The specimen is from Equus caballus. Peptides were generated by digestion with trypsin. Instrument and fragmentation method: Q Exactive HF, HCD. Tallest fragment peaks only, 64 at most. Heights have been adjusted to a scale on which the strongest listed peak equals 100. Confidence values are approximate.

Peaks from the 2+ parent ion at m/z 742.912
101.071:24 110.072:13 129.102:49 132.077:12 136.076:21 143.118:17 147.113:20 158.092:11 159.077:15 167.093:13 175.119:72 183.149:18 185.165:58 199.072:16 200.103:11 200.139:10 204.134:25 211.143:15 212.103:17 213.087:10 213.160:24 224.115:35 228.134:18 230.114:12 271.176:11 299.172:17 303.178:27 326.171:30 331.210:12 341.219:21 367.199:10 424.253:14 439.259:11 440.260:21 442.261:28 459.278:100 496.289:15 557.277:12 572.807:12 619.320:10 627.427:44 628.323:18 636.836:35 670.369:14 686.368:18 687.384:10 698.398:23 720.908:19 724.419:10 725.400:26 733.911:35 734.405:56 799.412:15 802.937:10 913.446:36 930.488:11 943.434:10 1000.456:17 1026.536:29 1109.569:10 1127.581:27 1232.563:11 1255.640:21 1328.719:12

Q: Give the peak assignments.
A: 175.119 [y1] | 303.178 [y2] | 459.278 [y3] | 687.384 [y5] | 572.807 [y9^2] | 636.836 [y10^2] | 686.368 [y11^2] | 213.160 [b2] | 341.219 [b3] | 442.261 [b4] | 1026.536 [b9] | 158.092 [y1-17] | 557.277 [y4-17] | 670.369 [y5-17] | 799.412 [y6-17] | 913.446 [y7-17] | 1127.581 [y9-17] | 1255.640 [y10-17] | 628.323 [y10-17^2] | 424.253 [b4-18] | 185.165 [a2] | 733.911 [prec-18^2] | 734.405 [prec-17^2] | 200.139 [internal VQ-28] | 212.103 [internal QT-18] | 228.134 [internal VQ] | 230.114 [internal QT] | 101.071 [immonium Q]

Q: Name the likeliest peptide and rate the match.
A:
1. LVQTLNELDRQR (prob. 99%)

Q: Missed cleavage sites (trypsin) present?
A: Cleavage did not occur after R10; the total is 1.

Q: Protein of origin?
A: Uterine serpin (D5SHI5), residues 123 to 134; number of other genes with the same peptide: 2.

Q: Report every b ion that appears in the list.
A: b2, b3, b4 and b9.